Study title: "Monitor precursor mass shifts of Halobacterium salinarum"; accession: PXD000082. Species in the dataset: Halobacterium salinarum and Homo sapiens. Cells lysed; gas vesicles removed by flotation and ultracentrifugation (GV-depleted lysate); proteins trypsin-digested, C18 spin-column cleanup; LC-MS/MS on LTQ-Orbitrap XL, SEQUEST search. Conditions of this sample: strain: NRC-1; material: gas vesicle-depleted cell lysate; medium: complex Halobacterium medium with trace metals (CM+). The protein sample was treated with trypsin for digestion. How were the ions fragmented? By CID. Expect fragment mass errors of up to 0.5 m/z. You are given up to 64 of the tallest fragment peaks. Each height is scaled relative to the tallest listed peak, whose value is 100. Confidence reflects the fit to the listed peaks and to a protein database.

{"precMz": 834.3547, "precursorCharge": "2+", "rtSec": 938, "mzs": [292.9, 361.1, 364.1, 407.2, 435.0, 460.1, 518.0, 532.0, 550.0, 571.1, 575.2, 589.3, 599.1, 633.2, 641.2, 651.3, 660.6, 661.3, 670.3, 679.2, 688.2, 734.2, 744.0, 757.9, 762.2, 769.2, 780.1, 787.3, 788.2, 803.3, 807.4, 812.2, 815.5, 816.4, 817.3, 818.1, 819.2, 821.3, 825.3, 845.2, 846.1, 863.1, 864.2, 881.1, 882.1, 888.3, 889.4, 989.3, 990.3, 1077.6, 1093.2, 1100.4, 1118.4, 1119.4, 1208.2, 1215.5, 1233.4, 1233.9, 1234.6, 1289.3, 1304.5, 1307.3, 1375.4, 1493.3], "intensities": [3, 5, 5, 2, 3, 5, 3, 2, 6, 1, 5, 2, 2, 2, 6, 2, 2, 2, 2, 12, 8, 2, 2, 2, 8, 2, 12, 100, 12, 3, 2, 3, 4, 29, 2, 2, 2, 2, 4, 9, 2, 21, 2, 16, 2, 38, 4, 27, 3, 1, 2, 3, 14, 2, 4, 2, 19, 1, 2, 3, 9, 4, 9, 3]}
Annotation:
- 361.1: y3 +ADR
- 460.1: y4 +V
- 575.2: y5 +D
- 787.3: y7 +PD
- 888.3: y8 +T
- 989.3: y9 +T
- 1118.4: y10 +E
- 1233.4: y11 +D
- 1304.5: y12 +A
- 1375.4: y13 +A
- 688.2: y13++
- 292.9: b2 +YE
- 364.1: b3 +A
- 435.0: b4 +A
- 550.0: b5 +D
- 679.2: b6 +E
- 780.1: b7 +T
- 881.1: b8 +T
- 1208.2: b11 +PDD
- 1307.3: b12 +V
- 769.2: y7-H2O
- 1100.4: y10-H2O
- 532.0: b5-H2O
- 762.2: b7-H2O
- 863.1: b8-H2O
- 651.3: a6
- 825.3: prec-H2O++
- 788.2: y7 iso1
- 882.1: b8 iso1
- 889.4: y8 iso1
- 990.3: y9 iso1
- 1119.4: y10 iso1
Leading candidate: YEAADETTPDDVADR
Assignment confidence: confident
Monoisotopic mass: 1666.6958 Da
Precursor mass error: -0.6 ppm
Backbone bonds with an ion: 10 of 14
Neutral mass: 1666.695 Da
Order not fixed by the main ion series: Y1-E2, P9-D10, A13-R15